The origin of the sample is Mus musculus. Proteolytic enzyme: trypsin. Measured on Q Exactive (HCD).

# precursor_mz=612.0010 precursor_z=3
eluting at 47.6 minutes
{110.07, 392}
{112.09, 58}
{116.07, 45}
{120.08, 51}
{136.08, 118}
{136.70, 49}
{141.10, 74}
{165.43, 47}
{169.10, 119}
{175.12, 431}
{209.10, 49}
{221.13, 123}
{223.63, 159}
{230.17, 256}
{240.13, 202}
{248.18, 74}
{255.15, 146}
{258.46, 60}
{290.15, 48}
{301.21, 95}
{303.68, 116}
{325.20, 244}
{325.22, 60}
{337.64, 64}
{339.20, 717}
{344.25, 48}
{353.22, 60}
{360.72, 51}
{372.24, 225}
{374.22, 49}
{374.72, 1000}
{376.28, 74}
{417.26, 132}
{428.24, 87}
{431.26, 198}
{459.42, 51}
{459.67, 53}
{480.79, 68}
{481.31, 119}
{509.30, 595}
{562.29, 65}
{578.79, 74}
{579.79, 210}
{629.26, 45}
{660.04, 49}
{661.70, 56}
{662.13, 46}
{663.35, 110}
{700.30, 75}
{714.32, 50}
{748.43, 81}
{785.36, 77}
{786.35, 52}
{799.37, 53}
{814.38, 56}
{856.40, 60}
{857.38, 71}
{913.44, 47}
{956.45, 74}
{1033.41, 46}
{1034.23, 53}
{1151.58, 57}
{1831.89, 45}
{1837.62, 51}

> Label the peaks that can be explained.
175.12 is y1 | 290.15 is y2 | 223.63 is y3++ | 663.35 is y14++ | 301.21 is b1 | 372.24 is b2 | 509.30 is b3 | 255.15 is b3++ | 303.68 is b4++ | 339.20 is b5++ | 748.43 is b6 | 374.72 is b6++ | 431.26 is b7++ | 480.79 is b8++ | 428.24 is y3-H2O | 714.32 is y7-H2O | 785.36 is y8-H2O | 786.35 is y8-NH3 | 856.40 is y9-H2O | 857.38 is y9-NH3 | 956.45 is y10-NH3 | 344.25 is a2 | 481.31 is a3 | 141.10 is PA-CO internal | 169.10 is PA internal | 209.10 is AH internal | 240.13 is PAA internal | 353.22 is PAAI internal | 110.07 is imm H | 112.09 is imm R-NH3 | 230.17 is intact tag

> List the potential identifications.
[+229.1629]-AAHPAAIVAAGGGDRDR 99%

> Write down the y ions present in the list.
y1, y2, y3 and y14.